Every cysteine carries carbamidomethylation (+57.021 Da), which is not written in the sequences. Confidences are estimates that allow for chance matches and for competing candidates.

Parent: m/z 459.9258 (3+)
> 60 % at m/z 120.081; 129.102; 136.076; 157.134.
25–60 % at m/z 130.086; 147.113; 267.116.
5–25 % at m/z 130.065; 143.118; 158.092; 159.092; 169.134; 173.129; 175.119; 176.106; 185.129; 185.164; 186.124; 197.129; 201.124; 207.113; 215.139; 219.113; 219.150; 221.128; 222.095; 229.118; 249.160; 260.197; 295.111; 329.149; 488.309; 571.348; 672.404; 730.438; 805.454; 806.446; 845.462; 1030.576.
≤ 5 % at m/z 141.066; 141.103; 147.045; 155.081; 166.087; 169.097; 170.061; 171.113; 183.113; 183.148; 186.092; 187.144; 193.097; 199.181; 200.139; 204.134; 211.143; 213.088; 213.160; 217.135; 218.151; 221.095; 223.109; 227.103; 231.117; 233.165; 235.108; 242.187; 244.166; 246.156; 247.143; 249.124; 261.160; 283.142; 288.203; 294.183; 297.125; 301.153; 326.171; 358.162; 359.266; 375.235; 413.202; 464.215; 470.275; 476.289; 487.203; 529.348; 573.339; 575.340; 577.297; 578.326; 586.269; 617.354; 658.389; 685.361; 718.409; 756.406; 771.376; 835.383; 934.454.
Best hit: ALYGKDLEEVLK
P(correct): 99%
Also possible: none in contention
PTMs: none; Molecular formula: C63H104N14O20; Calculated monoisotopic mass: 1376.7551 Da; Precursor error: +0.3 ppm; Cleavages seen: 9 of 11; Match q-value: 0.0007; Source protein: Annexin (ANXA13, A0A8V0XZA6); Location: 84-95; Residues whose order the peaks leave open: A1-L2, G4-K5
What each peak is: {"129.102": "y1-H2O", "130.086": "y1-NH3", "136.076": "imm. Y", "147.113": "y1", "157.134": "a2", "185.129": "b2", "242.187": "y2-H2O", "260.197": "y2", "301.153": "internal-GKD", "358.162": "internal-DLE", "359.266": "y3", "464.215": "internal-YGKD", "487.203": "internal-DLEE", "488.309": "y4", "617.354": "y5", "730.438": "y6", "845.462": "y7", "1030.576": "y9"}

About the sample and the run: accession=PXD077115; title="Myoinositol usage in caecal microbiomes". Organism(s): Gallus gallus. Sample conditions: material: enrichment culture cell pellet from caecal digesta; treatment: 13C-labelled myo-inositol, 1 mM; dose: 1 mM; time: 8 hour incubation; medium: anaerobic minimal medium, 39 °C. For digestion, trypsin was used. Acquired on Q Exactive HF with HCD.